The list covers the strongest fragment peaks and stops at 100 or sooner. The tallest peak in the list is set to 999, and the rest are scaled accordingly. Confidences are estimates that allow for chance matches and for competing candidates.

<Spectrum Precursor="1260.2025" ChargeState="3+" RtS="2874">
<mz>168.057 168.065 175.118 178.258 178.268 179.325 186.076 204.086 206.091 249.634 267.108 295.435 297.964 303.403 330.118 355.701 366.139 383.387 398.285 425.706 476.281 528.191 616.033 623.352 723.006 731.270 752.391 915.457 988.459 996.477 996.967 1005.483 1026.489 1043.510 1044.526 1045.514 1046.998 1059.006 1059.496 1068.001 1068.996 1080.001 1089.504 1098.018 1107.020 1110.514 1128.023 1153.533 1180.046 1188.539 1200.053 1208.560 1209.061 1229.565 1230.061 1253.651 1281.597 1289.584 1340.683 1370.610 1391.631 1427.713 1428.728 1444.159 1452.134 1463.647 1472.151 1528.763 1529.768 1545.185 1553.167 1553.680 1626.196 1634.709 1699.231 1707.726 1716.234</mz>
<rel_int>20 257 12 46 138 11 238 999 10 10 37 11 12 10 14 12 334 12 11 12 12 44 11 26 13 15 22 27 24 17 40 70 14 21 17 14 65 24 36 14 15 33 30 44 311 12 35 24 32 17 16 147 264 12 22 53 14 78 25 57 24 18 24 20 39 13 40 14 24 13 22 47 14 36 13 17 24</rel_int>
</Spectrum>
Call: HEN(HexNAc4Hex5Fuc1)TTSSPIQYEFSLTR
Confidence: highly likely
PTMs: an N-glycan of composition HexNAc4Hex5Fuc1 on N3
Chemical formula: C155H244N28O80
Monoisotopic mass: 3777.5886 Da
Precursor mass error: -0.8 ppm
Cleavages seen: 11 of 16
Protein match: Thy-1 membrane glycoprotein (THY1, A0A096N7S0)
Precursor neutral mass: 3777.586 Da
Stretches of unproven order: H1-E2, N3-T4, P8-I9, S14-T16
Peak annotations: 168.065 = oxonium HexNAc-2H2O; 175.118 = y1; 186.076 = oxonium HexNAc-H2O; 204.086 = oxonium HexNAc; 267.108 = b2; 366.139 = oxonium HexHexNAc; 476.281 = y4; 528.191 = oxonium Hex2HexNAc; 623.352 = y5; 752.391 = y6; 915.457 = y7; 1005.483 = Y0++; 1026.489 = y8-NH3; 1043.510 = y8; 1107.020 = Y1++; 1180.046 = Y1+Fuc++; 1208.560 = Y2++; 1209.061 = Y2++ isotope; 1253.651 = y10; 1281.597 = Y2+Fuc++; 1289.584 = Y3++; 1340.683 = y11; 1427.713 = y12; 1428.728 = y12 isotope; 1528.763 = y13; 1529.768 = y13 isotope

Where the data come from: The sample: organism: Papio (baboon). The proteins were cleaved with trypsin. Peptides were fragmented with HCD and the spectra were recorded on Orbitrap Fusion Lumos.